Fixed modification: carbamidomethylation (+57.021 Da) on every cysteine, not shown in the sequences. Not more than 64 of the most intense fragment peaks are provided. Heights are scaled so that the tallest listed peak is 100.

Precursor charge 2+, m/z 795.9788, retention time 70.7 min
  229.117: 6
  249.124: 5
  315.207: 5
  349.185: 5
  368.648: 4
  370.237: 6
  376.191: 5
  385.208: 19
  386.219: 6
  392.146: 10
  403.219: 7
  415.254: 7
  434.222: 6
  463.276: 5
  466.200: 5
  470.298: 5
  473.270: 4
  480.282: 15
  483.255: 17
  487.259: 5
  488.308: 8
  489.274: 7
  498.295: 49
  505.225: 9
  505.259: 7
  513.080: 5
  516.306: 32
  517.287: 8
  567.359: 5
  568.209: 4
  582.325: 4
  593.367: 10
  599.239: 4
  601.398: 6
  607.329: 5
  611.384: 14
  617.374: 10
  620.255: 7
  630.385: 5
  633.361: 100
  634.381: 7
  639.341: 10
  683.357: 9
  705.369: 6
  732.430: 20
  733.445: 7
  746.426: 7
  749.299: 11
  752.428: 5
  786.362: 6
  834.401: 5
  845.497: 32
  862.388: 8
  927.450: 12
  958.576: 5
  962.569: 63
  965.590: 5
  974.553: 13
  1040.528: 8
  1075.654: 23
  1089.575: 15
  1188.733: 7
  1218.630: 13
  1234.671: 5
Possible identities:
- STLTLIPLLGVHEVV: 0.99
Mass error: +2.4 ppm
Backbone bonds with an ion: 7 of 14
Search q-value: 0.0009
Protein's organism: Homo sapiens
Specificity: one end was not made by the enzyme
Fragment assignments:
- b4-H2O+, 385.21
- b4+, 403.22
- y4+, 483.26
- a5+, 488.31
- b5-H2O+, 498.30
- b5+, 516.31
- y5+, 582.33
- b6-H2O+, 611.38
- internal PLLGVH, 617.37
- y6+, 639.34
- y7+, 752.43
- y9+, 962.57
- y10+, 1075.65
- y11+, 1188.73

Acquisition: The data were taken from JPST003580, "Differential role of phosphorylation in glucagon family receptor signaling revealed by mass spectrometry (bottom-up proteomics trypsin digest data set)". Material from Homo sapiens was analysed. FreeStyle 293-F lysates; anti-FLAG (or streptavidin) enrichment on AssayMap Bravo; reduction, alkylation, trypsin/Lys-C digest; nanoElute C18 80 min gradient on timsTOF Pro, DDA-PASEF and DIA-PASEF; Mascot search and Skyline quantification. Sample conditions: strain: FreeStyle 293-F; material: cells; treatment: vehicle (DMSO); time: 10 min. The sample was digested using trypsin.